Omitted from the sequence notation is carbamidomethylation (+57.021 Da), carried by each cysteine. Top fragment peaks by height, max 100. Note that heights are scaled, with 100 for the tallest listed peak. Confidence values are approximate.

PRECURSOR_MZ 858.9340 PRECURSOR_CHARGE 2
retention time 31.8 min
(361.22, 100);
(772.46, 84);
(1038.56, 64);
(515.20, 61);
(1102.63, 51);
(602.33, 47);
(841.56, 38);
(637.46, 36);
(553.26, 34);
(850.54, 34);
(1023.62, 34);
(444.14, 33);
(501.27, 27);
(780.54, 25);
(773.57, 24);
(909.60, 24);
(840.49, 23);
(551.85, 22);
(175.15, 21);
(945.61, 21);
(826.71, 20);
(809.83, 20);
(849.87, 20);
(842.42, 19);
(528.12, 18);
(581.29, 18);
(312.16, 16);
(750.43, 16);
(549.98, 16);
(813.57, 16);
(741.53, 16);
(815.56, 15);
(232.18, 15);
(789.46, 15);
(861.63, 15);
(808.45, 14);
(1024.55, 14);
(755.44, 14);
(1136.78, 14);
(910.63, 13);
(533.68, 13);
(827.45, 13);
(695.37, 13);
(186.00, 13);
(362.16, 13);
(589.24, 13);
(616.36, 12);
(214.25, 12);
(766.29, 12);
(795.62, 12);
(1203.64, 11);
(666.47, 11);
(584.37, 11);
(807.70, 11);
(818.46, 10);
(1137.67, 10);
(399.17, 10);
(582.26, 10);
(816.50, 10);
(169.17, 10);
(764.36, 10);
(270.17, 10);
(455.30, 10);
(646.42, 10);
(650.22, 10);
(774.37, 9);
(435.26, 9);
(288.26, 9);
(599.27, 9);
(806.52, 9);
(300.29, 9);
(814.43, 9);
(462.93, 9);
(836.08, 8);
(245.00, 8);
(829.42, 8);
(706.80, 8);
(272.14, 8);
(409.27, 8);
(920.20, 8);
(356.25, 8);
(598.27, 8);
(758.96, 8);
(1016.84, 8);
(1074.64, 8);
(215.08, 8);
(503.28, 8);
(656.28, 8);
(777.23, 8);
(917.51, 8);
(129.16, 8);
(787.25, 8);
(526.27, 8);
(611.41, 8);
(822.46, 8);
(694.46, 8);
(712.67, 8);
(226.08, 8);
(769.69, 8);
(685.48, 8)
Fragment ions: 175.15 y1 +R, 232.18 y2 +G, 772.46 y7, 909.60 y8 +H, 455.30 y8 2+, 1023.62 y9 +N, 1136.78 y10 +L, 637.46 y11 2+ +H, 758.96 y13 2+ +QD, 444.14 b4, 581.29 b5 +H, 694.46 b6 +L, 808.45 b7 +N, 945.61 b8 +H, 214.25 y2-H2O, 755.44 y7-NH3, 312.16 b3-NH3, 553.26 a5, 666.47 a6, 917.51 a8, 849.87 parent-H2O 2+, 773.57 y7 M+1, 910.63 y8 M+1, 1137.67 y10 M+1
ID: LSQDHLNHPGICLGR [high]
Elemental formula: C72H117N25O22S
Calculated mass: 1715.8526 Da
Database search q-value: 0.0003
Protein match: Transmembrane protein (TGME49_239610, A0A125YFL5)
Organism: Toxoplasma gondii
Observed mass: 1715.853 Da
Order not fixed by the main ion series: L1-S2, Q3-D4, P9-L13

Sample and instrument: In terms of species, the sample is from Toxoplasma gondii. Cryo-EM structures of the Toxoplasma gondii conoid complexes were determined and conoid proteins identified. Proteomics of isolated conoid preparations (gel-separated, pooled sections) supported protein identification; a single run is deposited. Digest: trypsin. Instrument = Orbitrap Eclipse. The fragment scans are low resolution (about ±0.5 m/z).